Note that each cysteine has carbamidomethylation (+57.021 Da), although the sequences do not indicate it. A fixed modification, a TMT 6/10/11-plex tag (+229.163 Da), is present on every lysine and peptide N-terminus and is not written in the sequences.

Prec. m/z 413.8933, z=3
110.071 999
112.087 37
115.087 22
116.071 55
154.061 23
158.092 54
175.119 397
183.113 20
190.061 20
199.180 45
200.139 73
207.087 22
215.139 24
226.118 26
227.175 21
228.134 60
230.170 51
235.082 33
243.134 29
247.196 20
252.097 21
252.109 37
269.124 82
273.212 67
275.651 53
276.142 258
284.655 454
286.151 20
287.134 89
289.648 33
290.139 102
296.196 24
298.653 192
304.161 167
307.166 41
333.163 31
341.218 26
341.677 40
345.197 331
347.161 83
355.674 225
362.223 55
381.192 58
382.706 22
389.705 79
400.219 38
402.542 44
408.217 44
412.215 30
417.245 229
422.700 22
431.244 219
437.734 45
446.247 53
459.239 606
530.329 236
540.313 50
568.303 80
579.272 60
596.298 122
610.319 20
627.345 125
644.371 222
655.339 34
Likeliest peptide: DNHNLIER (99%)
Formula: C49[13C]4H87N16[15N]O17; Monoisotopic mass: 1238.6570 Da; Intensity explained: 74%; Order not fixed by the main ion series: none
Ions assigned:
- y1, 175.119
- y2, 304.161
- y3, 417.245
- y4, 530.329
- y5, 644.371
- b1, 345.197
- b2, 459.239
- b3, 596.298
- b3^2, 298.653
- b4^2, 355.674
- b5^2, 412.215
- y1-NH3, 158.092
- y2-H2O, 286.151
- y2-NH3, 287.134
- y3-NH3, 400.219
- y5-NH3, 627.345
- y6-NH3^2, 382.706
- b3-NH3, 579.272
- b3-H2O^2, 289.648
- b3-NH3^2, 290.139
- b4-NH3^2, 347.161
- a2, 431.244
- a3, 568.303
- precursor-NH3^3, 408.217
- internal-LI-CO, 199.180
- internal-NL-CO, 200.139
- internal-IE-CO, 215.139
- internal-LI, 227.175
- internal-NL, 228.134
- internal-IE, 243.134
- internal-NH, 252.109
- internal-NLI, 341.218
- imm(H), 110.071
- imm(R-NH3), 112.087
- cleaved tag, 230.170

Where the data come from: This sample is of Rattus norvegicus origin. Proteins were digested with trypsin. For these measurements the instrument was Q Exactive and fragmentation was done by HCD.